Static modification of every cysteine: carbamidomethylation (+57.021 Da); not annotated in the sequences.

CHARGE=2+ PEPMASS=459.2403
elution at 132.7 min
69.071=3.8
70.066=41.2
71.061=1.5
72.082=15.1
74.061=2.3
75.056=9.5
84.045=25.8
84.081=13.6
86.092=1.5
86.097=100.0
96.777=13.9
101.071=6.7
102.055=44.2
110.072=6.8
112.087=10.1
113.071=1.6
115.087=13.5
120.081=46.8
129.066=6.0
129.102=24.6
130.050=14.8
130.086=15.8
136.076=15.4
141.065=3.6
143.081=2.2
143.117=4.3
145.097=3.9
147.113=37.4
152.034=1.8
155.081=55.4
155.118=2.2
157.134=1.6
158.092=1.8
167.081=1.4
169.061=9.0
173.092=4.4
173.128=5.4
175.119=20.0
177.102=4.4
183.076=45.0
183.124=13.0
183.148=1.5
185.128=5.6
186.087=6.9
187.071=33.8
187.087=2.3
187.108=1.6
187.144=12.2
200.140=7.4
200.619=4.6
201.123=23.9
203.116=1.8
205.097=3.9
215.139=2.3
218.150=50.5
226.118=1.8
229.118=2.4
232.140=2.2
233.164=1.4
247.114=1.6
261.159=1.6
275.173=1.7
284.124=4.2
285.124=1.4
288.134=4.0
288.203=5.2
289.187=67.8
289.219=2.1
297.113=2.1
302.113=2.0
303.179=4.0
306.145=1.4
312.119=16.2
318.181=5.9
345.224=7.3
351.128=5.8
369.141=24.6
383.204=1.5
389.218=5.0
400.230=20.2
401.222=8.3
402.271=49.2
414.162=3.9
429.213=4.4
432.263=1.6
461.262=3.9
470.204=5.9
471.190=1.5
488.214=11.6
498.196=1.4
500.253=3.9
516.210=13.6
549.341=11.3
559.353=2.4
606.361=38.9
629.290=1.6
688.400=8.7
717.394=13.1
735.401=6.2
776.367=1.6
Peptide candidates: {"(-17.03)-QAEGFLAAK": "firm"}
Precursor error: +0.7 ppm
Explained intensity: 71%
Bond coverage: 7 of 8
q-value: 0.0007
Measured neutral mass: 916.466 Da
Peaks accounted for:
* 84.045 = a1
* 84.081 = imm K-NH3
* 86.097 = imm L/I
* 101.071 = imm Q
* 102.055 = imm E
* 115.087 = internal AA-CO
* 120.081 = imm F
* 129.102 = y1-H2O
* 130.086 = y1-NH3
* 143.081 = internal AA
* 147.113 = y1
* 155.081 = a2
* 157.134 = internal LA-CO
* 169.061 = internal EG-H2O
* 177.102 = internal GF-CO
* 183.076 = b2
* 185.128 = internal LA
* 187.071 = internal EG
* 200.140 = y2-H2O
* 201.123 = y2-NH3
* 205.097 = internal GF
* 218.150 = y2
* 233.164 = internal FL-CO
* 261.159 = internal FL
* 275.173 = y5(2+)
* 284.124 = a3
* 289.187 = y3
* 312.119 = b3
* 318.181 = internal GFL
* 351.128 = b4-H2O
* 369.141 = b4
* 389.218 = internal GFLA
* 402.271 = y4
* 488.214 = a5
* 498.196 = b5-H2O
* 516.210 = b5
* 549.341 = y5
* 606.361 = y6
* 629.290 = b6
* 717.394 = y7-H2O
* 735.401 = y7

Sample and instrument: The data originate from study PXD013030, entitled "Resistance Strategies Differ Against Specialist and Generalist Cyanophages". Sample conditions: organism: Synechococcus; treatment: cyanophage infection. Peptides were produced with trypsin as the protease. These are HCD spectra acquired on Q Exactive.